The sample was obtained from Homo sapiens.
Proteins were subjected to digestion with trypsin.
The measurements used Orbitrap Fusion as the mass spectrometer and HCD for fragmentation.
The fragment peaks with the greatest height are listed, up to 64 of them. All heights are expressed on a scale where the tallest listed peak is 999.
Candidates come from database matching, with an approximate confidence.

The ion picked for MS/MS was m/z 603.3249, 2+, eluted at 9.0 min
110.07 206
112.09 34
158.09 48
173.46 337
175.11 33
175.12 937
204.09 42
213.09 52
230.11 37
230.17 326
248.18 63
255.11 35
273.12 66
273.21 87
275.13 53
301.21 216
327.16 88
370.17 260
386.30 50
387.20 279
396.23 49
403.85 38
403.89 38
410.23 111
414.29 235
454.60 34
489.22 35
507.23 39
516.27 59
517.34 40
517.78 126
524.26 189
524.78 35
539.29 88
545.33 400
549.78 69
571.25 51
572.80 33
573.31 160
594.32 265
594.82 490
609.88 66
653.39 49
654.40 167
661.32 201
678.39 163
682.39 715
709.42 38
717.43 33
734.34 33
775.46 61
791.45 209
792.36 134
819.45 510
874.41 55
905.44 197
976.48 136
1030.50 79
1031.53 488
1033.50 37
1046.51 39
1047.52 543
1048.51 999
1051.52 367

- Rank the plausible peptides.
  (+229.16)-ALMHHPDR (prob. 99%)

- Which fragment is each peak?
  175.12 [y1]; 387.20 [y3]; 524.26 [y4]; 661.32 [y5]; 792.36 [y6]; 905.44 [y7]; 301.21 [b1]; 414.29 [b2]; 545.33 [b3]; 682.39 [b4]; 819.45 [b5]; 410.23 [b5²⁺]; 1031.53 [b7]; 516.27 [b7²⁺]; 158.09 [y1-NH3]; 273.12 [y2-NH3]; 370.17 [y3-NH3]; 507.23 [y4-NH3]; 273.21 [a1]; 386.30 [a2]; 517.34 [a3]; 654.40 [a4]; 791.45 [a5]; 594.32 [precursor-H2O²⁺]; 594.82 [precursor-NH3²⁺]; 213.09 [int. PD]; 275.13 [int. HH]; 110.07 [imm H]; 112.09 [imm R-NH3]; 230.17 [whole tag]

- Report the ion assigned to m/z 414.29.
  m/z 414.29 represents b2, namely the first 2 residues (AL), charge 1+.

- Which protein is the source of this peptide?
  DnaJ homolog subfamily C member 7 (DNAJC7, Q99615), residues 405 to 412.